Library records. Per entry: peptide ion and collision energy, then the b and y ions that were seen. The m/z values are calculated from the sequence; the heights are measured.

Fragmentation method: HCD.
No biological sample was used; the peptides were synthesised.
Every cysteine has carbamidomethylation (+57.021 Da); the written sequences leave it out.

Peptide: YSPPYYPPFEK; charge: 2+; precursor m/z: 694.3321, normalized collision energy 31
147.11 / 50 = y1
251.10 / 26 = b2
276.16 / 26 = y2
423.22 / 9 = y3
445.21 / 5 = b4
472.23 / 3 = y7 2+
520.28 / 30 = y4
520.76 / 232 = y8 2+
569.28 / 999 = y9 2+
608.27 / 3 = b5
612.80 / 2 = y10 2+
617.33 / 291 = y5
771.33 / 8 = b6
780.39 / 96 = y6
943.46 / 68 = y7
1040.51 / 199 = y8
1137.56 / 65 = y9
1224.59 / 2 = y10

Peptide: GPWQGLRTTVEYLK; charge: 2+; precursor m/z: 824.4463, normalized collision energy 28
147.11 / 999 = y1
155.08 / 80 = b2
260.20 / 899 = y2
423.26 / 724 = y3
469.22 / 91 = b4
552.30 / 324 = y4
613.32 / 717 = b11 2+
694.85 / 439 = b12 2+
751.39 / 204 = b13 2+
795.43 / 210 = b7
795.94 / 70 = y13 2+
1096.59 / 230 = b10
1179.67 / 180 = y10
1225.63 / 826 = b11
1307.73 / 85 = y11
1388.70 / 512 = b12
1501.78 / 304 = b13

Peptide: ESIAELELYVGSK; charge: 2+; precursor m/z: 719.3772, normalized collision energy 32
147.11 / 112 = y1
217.08 / 400 = b2
234.14 / 132 = y2
291.17 / 655 = y3
330.17 / 222 = b3
390.23 / 578 = y4
401.20 / 109 = b4
519.28 / 64 = y9 2+
530.25 / 59 = b5
553.30 / 554 = y5
643.33 / 27 = b6
666.38 / 492 = y6
772.37 / 21 = b7
795.42 / 736 = y7
908.51 / 906 = y8
1037.55 / 749 = y9
1108.59 / 999 = y10
1221.67 / 104 = y11
1308.70 / 15 = y12

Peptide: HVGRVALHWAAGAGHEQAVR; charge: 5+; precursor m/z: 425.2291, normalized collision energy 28
175.12 / 225 = y1
237.13 / 79 = b2
274.19 / 72 = y2
290.84 / 102 = b8 3+
310.68 / 66 = b6 2+
345.22 / 163 = y3
352.87 / 279 = b9 3+
367.23 / 175 = b7 2+
370.20 / 129 = y6 2+
376.55 / 313 = b10 3+
398.71 / 166 = y7 2+
400.22 / 91 = b11 3+
419.23 / 391 = b12 3+
434.23 / 116 = y8 2+
435.76 / 999 = b8 2+
461.92 / 69 = b14 3+
462.74 / 512 = y9 2+
473.28 / 239 = y4
498.25 / 947 = y10 2+
528.80 / 115 = b9 2+
533.77 / 564 = y11 2+
602.33 / 296 = y5
628.34 / 83 = b12 2+
692.37 / 141 = b14 2+
733.45 / 318 = b7
796.41 / 131 = y7

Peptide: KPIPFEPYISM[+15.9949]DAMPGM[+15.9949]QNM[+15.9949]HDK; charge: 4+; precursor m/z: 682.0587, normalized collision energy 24
147.11 / 63 = y1
226.15 / 53 = b2
262.14 / 17 = y2
339.24 / 256 = b3
356.71 / 22 = b6 2+
405.23 / 270 = b7 2+
436.29 / 25 = b4
486.76 / 156 = b8 2+
518.53 / 119 = y13 3+
543.31 / 251 = b9 2+
545.23 / 581 = y9 2+
546.23 / 135 = y4
547.54 / 408 = y14 3+
583.36 / 112 = b5
585.24 / 185 = y15 3+
586.82 / 141 = b10 2+
610.75 / 185 = y10 2+
646.27 / 136 = y11 2+
660.34 / 41 = b11 2+
671.94 / 341 = y17 3+
703.78 / 330 = y12 2+
712.40 / 531 = b6
717.85 / 98 = b12 2+
753.37 / 58 = b13 2+
777.30 / 264 = y13 2+
796.33 / 41 = y20 3+
809.46 / 67 = b7
820.81 / 999 = y14 2+
877.35 / 178 = y15 2+
958.89 / 54 = y16 2+
972.52 / 659 = b8
1007.41 / 147 = y17 2+
1085.60 / 260 = b9
1089.45 / 366 = y9

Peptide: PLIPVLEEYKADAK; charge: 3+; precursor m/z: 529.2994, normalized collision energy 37
147.11 / 199 = y1
211.14 / 999 = b2
218.15 / 318 = y2
324.23 / 133 = b3
333.18 / 57 = y3
404.21 / 140 = y4
421.28 / 46 = b4
520.35 / 56 = b5
532.31 / 97 = y5
533.77 / 59 = y9 2+
583.31 / 20 = y10 2+
631.83 / 190 = y11 2+
695.37 / 102 = y6
744.92 / 35 = y13 2+
824.41 / 105 = y7
953.46 / 163 = y8
1066.54 / 257 = y9
1165.61 / 60 = y10
1262.66 / 45 = y11

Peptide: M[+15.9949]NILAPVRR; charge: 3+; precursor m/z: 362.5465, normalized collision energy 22
175.12 / 34 = y1
262.09 / 104 = b2
264.17 / 141 = y4 2+
299.69 / 493 = y5 2+
356.23 / 999 = y6 2+
375.17 / 78 = b3
412.78 / 488 = y7 2+
430.29 / 5 = y3
469.80 / 357 = y8 2+
488.25 / 3 = b4
527.34 / 34 = y4
559.29 / 3 = b5
598.38 / 13 = y5
711.46 / 6 = y6

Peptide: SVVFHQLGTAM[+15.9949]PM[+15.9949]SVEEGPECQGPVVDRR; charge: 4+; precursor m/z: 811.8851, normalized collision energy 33
166.11 / 248 = y2 2+
175.12 / 287 = y1
187.11 / 355 = b2
286.18 / 150 = b3
331.22 / 489 = y2
485.26 / 70 = b9 2+
520.78 / 64 = b10 2+
543.78 / 68 = y9 2+
570.30 / 181 = b5
656.82 / 138 = y11 2+
685.34 / 741 = y12 2+
686.65 / 659 = y18 3+
698.36 / 314 = b6
749.86 / 287 = y13 2+
811.45 / 243 = b7
814.38 / 587 = y14 2+
863.91 / 271 = y15 2+
868.47 / 153 = b8
907.43 / 999 = y16 2+
969.52 / 127 = b9
980.95 / 190 = y17 2+
1029.47 / 719 = y18 2+
1040.55 / 410 = b10
1187.59 / 331 = b11
1312.64 / 91 = y11

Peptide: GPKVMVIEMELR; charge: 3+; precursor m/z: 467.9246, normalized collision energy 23
155.08 / 25 = b2
175.12 / 104 = y1
274.65 / 109 = y4 2+
288.20 / 134 = y2
306.68 / 28 = b6 2+
363.22 / 27 = b7 2+
395.71 / 128 = y6 2+
417.25 / 193 = y3
427.74 / 70 = b8 2+
513.29 / 228 = b5
548.29 / 513 = y4
612.35 / 999 = b6
677.33 / 795 = y5
725.44 / 207 = b7
790.41 / 145 = y6
854.48 / 142 = b8

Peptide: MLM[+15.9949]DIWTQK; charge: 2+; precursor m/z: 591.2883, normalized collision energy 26
147.11 / 255 = y1
245.13 / 553 = b2
376.22 / 317 = y3
507.19 / 236 = b4
525.77 / 295 = y8 2+
562.30 / 498 = y4
620.28 / 188 = b5
790.41 / 527 = y6
937.44 / 999 = y7

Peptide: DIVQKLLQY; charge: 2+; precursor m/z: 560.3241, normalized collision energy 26
182.08 / 504 = y1
229.12 / 999 = b2
310.14 / 273 = y2
328.19 / 272 = b3
349.22 / 14 = b6 2+
396.73 / 16 = y6 2+
405.76 / 42 = b7 2+
423.22 / 69 = y3
446.27 / 644 = y7 2+
456.25 / 87 = b4
469.79 / 86 = b8 2+
502.81 / 12 = y8 2+
536.31 / 37 = y4
584.34 / 69 = b5
664.40 / 394 = y5
697.42 / 277 = b6
792.46 / 728 = y6
810.51 / 530 = b7
891.53 / 999 = y7
938.57 / 371 = b8

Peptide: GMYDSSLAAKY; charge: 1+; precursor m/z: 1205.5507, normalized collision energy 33
189.07 / 331 = b2
310.18 / 999 = y2
352.13 / 210 = b3
381.21 / 533 = y3
452.25 / 970 = y4
467.16 / 650 = b4
554.19 / 328 = b5
565.33 / 436 = y5
641.22 / 485 = b6
652.37 / 247 = y6
739.40 / 517 = y7
754.31 / 368 = b7
825.34 / 476 = b8
854.43 / 261 = y8
896.38 / 226 = b9
1017.49 / 155 = y9

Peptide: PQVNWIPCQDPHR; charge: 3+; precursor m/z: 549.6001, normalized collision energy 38
175.12 / 261 = y1
205.12 / 15 = y3 2+
226.12 / 388 = b2
312.18 / 41 = y2
325.19 / 250 = b3
406.68 / 13 = y6 2+
409.23 / 999 = y3
439.23 / 268 = b4
455.20 / 147 = y7 2+
524.26 / 40 = y4
625.31 / 249 = b5
652.32 / 95 = y5
738.39 / 31 = b6
812.35 / 143 = y6
909.40 / 641 = y7